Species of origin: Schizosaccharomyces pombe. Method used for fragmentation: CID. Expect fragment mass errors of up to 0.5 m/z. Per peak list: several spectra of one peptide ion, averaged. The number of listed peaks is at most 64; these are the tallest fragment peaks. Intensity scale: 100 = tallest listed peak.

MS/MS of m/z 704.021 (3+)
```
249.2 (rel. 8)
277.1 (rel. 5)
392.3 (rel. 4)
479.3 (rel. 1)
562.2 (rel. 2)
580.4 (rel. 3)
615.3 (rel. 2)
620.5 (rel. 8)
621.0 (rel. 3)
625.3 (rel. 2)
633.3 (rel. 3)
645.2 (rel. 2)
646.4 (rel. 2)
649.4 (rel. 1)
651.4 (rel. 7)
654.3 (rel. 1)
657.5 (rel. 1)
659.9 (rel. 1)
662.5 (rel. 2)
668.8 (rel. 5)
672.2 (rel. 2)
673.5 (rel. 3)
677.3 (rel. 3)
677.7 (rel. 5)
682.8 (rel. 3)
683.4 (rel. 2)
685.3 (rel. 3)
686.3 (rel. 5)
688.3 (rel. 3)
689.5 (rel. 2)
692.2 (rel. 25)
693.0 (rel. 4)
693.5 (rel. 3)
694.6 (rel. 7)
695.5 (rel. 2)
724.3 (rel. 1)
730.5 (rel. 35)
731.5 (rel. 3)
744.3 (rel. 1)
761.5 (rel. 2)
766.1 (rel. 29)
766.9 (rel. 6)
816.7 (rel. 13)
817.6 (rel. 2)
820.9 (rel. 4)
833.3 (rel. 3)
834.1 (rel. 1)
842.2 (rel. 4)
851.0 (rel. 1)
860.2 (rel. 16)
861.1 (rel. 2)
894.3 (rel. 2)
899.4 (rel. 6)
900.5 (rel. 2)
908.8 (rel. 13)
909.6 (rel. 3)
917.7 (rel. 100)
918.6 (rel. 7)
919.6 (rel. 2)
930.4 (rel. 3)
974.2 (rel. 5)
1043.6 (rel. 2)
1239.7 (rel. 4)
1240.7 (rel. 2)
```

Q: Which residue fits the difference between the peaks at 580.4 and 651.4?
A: The match is alanine (A): gap 71.0, residue mass 71.0.

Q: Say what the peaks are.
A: a2 at 249.2, b2 at 277.1, b3 at 392.3, b5 at 580.4, y11++ at 620.5, b6-H2O at 633.3, b6 at 651.4, y13++ at 730.5, y14++ at 766.1, y15++ at 816.7, y16++ at 860.2, y17-H2O++ or b17-H2O++ at 908.8, y17++ at 917.7, y8 at 930.4, y9 at 1043.6, y11 at 1239.7, y11 isotope at 1240.7

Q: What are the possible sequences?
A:
1) YLDSTAGYPVIGEHLAFEK (confidence 99%)